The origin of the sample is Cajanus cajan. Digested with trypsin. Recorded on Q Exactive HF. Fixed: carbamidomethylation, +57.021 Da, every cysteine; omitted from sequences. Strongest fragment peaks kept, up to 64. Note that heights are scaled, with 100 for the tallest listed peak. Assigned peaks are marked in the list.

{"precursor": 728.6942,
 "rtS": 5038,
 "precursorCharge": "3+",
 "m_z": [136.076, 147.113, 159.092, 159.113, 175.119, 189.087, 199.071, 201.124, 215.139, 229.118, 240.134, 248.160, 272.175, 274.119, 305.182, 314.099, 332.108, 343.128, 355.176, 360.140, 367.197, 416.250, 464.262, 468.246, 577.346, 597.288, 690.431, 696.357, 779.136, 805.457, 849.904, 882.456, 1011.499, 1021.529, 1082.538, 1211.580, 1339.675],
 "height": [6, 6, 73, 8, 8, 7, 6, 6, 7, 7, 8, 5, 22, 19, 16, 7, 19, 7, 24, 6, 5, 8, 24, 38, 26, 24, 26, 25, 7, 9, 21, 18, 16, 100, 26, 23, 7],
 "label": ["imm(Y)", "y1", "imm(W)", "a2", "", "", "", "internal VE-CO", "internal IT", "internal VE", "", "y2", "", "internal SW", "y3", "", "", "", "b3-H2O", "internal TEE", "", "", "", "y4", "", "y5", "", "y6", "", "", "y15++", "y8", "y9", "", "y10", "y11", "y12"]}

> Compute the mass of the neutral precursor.
Taking the proton mass 1.00728 off the m/z and then multiplying by 3 gives 2183.061 Da.

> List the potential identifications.
- VSWITEEKQ[Deamidated]AESVVEYGTK, probability 99%

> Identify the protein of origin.
Purple acid phosphatase (KK1_010354, A0A151TVN7), residues 59 to 77.

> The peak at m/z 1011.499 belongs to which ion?
It is y9 at m/z 1011.499: the last 9 residues (ESVVEYGTK), charge 1+.